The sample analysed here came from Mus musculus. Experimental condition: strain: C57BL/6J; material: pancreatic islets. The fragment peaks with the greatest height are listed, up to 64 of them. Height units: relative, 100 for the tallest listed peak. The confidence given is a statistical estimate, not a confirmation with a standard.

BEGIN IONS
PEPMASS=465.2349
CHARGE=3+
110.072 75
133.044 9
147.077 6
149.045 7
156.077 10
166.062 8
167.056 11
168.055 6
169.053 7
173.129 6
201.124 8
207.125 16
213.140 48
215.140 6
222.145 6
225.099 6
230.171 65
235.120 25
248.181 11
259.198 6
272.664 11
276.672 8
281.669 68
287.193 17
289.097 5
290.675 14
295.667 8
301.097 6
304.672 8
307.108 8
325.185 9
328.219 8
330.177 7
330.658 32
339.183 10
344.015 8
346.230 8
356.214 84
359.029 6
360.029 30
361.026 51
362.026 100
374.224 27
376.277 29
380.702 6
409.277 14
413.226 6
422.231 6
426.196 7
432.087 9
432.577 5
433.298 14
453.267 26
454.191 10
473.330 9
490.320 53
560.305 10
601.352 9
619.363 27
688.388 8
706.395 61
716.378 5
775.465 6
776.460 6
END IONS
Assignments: 376.277 = y(1); 433.298 = y(2); 490.320 = y(3); 619.363 = y(4); 706.395 = y(5); 422.231 = y(6)(2+); 287.193 = b(1); 454.191 = b(2); 601.352 = y(4)-18; 688.388 = y(5)-18; 413.226 = y(6)-18(2+); 356.214 = b(2)-98; 453.267 = b(3)-98; 295.667 = b(4)-98(2+); 339.183 = b(5)-98(2+); 259.198 = a(1); 426.196 = a(2); 432.577 = parent-98(3+); 110.072 = immonium H; 230.171 = tag ion
Possible peptides:
1. [TMT6plex]-GS[Phospho]PHSEGGK[TMT6plex]: 0.98
Modified residues: a TMT 6/10/11-plex tag on the N-terminus, phosphorylation on S2 and a TMT 6/10/11-plex tag on K9
Theoretical neutral mass: 1392.6804 Da
Precursor error: +1.7 ppm
Explained intensity: 44%
Backbone bonds with an ion: 8 of 8
Protein match: Nuclear receptor corepressor 2 (Ncor2, Q9WU42)
Measured neutral mass: 1392.683 Da
Stretches of unproven order: none